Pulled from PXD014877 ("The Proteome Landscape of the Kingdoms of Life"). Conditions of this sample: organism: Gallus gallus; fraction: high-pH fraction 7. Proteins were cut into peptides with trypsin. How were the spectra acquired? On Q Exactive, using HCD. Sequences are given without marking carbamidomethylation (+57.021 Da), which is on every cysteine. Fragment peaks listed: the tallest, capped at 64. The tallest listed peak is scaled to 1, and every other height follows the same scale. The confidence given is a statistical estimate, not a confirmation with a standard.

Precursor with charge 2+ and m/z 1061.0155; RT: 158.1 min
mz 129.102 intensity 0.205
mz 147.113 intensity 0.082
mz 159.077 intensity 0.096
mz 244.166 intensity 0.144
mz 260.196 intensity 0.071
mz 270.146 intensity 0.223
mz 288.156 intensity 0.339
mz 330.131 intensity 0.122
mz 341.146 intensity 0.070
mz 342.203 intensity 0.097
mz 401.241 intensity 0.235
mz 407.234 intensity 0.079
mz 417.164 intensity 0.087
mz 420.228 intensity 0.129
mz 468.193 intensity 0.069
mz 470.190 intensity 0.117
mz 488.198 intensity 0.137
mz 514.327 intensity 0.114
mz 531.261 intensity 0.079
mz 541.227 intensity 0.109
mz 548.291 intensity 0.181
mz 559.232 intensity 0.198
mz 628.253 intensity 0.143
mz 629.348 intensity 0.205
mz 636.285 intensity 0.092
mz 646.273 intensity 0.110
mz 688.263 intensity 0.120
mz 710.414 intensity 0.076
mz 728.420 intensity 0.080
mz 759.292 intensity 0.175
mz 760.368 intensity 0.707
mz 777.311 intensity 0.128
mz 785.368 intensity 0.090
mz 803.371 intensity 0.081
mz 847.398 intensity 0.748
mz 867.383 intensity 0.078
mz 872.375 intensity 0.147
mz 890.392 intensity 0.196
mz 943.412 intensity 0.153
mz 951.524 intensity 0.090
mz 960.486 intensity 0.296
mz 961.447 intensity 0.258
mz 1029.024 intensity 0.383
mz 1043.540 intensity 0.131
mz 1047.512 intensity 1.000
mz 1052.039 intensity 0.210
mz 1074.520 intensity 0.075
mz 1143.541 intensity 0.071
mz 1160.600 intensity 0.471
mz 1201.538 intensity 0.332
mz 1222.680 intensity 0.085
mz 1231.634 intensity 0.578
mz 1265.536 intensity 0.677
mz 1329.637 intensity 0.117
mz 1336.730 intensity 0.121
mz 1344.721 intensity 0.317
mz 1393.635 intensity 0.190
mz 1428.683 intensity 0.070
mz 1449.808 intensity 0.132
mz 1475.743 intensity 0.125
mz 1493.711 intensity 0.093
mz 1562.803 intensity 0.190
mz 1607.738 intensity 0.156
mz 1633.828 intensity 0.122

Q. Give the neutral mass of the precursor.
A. Evaluating 2 × (m/z − 1.00728) gives 2120.016 Da.

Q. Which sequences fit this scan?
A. SAEEAASMLAISISPDQCIK
Match confidence: 99%

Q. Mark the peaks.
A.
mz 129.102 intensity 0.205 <y1-H2O>
mz 147.113 intensity 0.082 <y1>
mz 159.077 intensity 0.096 <b2>
mz 244.166 intensity 0.144 <unknown>
mz 260.196 intensity 0.071 <y2>
mz 270.146 intensity 0.223 <internal-SIS-H2O>
mz 288.156 intensity 0.339 <internal-SIS>
mz 330.131 intensity 0.122 <internal-AEE>
mz 341.146 intensity 0.070 <internal-PDQ>
mz 342.203 intensity 0.097 <unknown>
mz 401.241 intensity 0.235 <internal-ISIS>
mz 407.234 intensity 0.079 <unknown>
mz 417.164 intensity 0.087 <b4>
mz 420.228 intensity 0.129 <y3>
mz 468.193 intensity 0.069 <unknown>
mz 470.190 intensity 0.117 <b5-H2O>
mz 488.198 intensity 0.137 <b5>
mz 514.327 intensity 0.114 <unknown>
mz 531.261 intensity 0.079 <y4-NH3>
mz 541.227 intensity 0.109 <b6-H2O>
mz 548.291 intensity 0.181 <y4>
mz 559.232 intensity 0.198 <b6>
mz 628.253 intensity 0.143 <b7-H2O>
mz 629.348 intensity 0.205 <unknown>
mz 636.285 intensity 0.092 <unknown>
mz 646.273 intensity 0.110 <b7>
mz 688.263 intensity 0.120 <unknown>
mz 710.414 intensity 0.076 <unknown>
mz 728.420 intensity 0.080 <unknown>
mz 759.292 intensity 0.175 <b8-H2O>
mz 760.368 intensity 0.707 <y6>
mz 777.311 intensity 0.128 <b8>
mz 785.368 intensity 0.090 <unknown>
mz 803.371 intensity 0.081 <unknown>
mz 847.398 intensity 0.748 <y7>
mz 867.383 intensity 0.078 <unknown>
mz 872.375 intensity 0.147 <b9-H2O>
mz 890.392 intensity 0.196 <b9>
mz 943.412 intensity 0.153 <b10-H2O>
mz 951.524 intensity 0.090 <unknown>
mz 960.486 intensity 0.296 <y8>
mz 961.447 intensity 0.258 <unknown>
mz 1029.024 intensity 0.383 <unknown>
mz 1043.540 intensity 0.131 <unknown>
mz 1047.512 intensity 1.000 <y9>
mz 1052.039 intensity 0.210 <unknown>
mz 1074.520 intensity 0.075 <b11>
mz 1143.541 intensity 0.071 <b12-H2O>
mz 1160.600 intensity 0.471 <y10>
mz 1201.538 intensity 0.332 <unknown>
mz 1222.680 intensity 0.085 <unknown>
mz 1231.634 intensity 0.578 <y11>
mz 1265.536 intensity 0.677 <unknown>
mz 1329.637 intensity 0.117 <unknown>
mz 1336.730 intensity 0.121 <unknown>
mz 1344.721 intensity 0.317 <y12>
mz 1393.635 intensity 0.190 <unknown>
mz 1428.683 intensity 0.070 <unknown>
mz 1449.808 intensity 0.132 <unknown>
mz 1475.743 intensity 0.125 <y13>
mz 1493.711 intensity 0.093 <unknown>
mz 1562.803 intensity 0.190 <y14>
mz 1607.738 intensity 0.156 <unknown>
mz 1633.828 intensity 0.122 <y15>